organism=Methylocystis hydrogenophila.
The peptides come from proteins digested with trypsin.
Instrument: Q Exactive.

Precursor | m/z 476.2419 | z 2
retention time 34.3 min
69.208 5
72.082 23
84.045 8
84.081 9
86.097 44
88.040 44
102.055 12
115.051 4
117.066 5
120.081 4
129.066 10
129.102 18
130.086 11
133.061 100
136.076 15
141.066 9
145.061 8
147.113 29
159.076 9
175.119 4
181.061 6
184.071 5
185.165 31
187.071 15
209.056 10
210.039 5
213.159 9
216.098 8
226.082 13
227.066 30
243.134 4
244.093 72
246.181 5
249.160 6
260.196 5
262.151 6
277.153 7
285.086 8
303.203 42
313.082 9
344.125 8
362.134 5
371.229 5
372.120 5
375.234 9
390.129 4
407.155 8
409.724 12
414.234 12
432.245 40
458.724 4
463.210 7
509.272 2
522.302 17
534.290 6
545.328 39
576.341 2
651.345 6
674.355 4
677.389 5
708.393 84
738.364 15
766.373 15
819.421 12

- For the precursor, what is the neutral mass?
  The calculation (m/z − 1.00728) × 2 returns 950.469 Da.

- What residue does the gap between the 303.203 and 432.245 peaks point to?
  A difference of 129.042 is observed; it matches glutamate (E), residue mass 129.043.

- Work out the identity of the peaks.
  72.082 → imm. V
84.045 → imm. E-H2O
84.081 → imm. K-NH3
86.097 → imm. L/I
88.040 → a1
102.055 → imm. E
129.102 → y1-H2O
130.086 → y1-NH3
136.076 → imm. Y
147.113 → y1
159.076 → internal EG-CO
187.071 → internal EG
216.098 → a2
226.082 → b2-H2O
227.066 → b2-NH3
243.134 → internal IE
244.093 → b2
246.181 → y2
249.160 → internal YI-CO
277.153 → internal YI
303.203 → y3
390.129 → b3-NH3
407.155 → b3
409.724 → y7-H2O++
414.234 → y4-H2O
432.245 → y4
545.328 → y5
708.393 → y6
819.421 → y7-NH3

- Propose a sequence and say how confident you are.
  DQYIEGVK, 0.99

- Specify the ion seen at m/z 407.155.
  At m/z 407.155 the ion is b3, which denotes the first 3 residues (DQY), charge 1+.

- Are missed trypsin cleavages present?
  None were missed.

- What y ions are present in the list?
  y1, y2, y3, y4, y5 and y6.